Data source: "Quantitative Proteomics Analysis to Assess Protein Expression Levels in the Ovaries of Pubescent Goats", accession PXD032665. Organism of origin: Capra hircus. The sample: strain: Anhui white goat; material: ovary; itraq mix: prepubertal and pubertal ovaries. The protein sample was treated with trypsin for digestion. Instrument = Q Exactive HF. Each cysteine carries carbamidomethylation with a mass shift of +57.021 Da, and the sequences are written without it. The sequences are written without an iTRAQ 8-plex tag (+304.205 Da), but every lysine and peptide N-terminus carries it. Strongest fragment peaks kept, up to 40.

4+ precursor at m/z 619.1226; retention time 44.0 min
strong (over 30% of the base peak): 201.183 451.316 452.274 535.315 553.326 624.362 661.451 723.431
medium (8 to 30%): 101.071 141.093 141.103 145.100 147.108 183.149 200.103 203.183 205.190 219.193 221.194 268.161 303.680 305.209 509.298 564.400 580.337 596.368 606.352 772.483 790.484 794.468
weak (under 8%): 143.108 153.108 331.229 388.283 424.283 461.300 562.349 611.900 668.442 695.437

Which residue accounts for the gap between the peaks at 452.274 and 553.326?
The residue mass of threonine (T) is 101.048, which matches the gap of 101.052.

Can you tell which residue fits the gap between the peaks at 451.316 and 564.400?
The residue matching the gap of 113.084 is leucine or isoleucine (L/I), residue mass 113.084.

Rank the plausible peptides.
FTAVAQTDLKEPLK, probability 0.99

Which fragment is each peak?
101.071 is immonium Q | 200.103 is int AQ | 305.209 is cleaved tag | 331.229 is y3 2+ | 424.283 is a1 | 451.316 is y1 | 452.274 is b1 | 535.315 is b2-H2O | 553.326 is b2 | 562.349 is int KE | 564.400 is y2 | 596.368 is a3 | 606.352 is b3-H2O | 611.900 is y5 2+ | 624.362 is b3 | 661.451 is y3 | 668.442 is y6 2+ | 695.437 is a4 | 723.431 is b4 | 772.483 is y4-H2O | 794.468 is b5

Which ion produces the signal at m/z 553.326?
Ion: b2. m/z: 553.326. Corresponds to the first 2 residues (FT), charge 1+.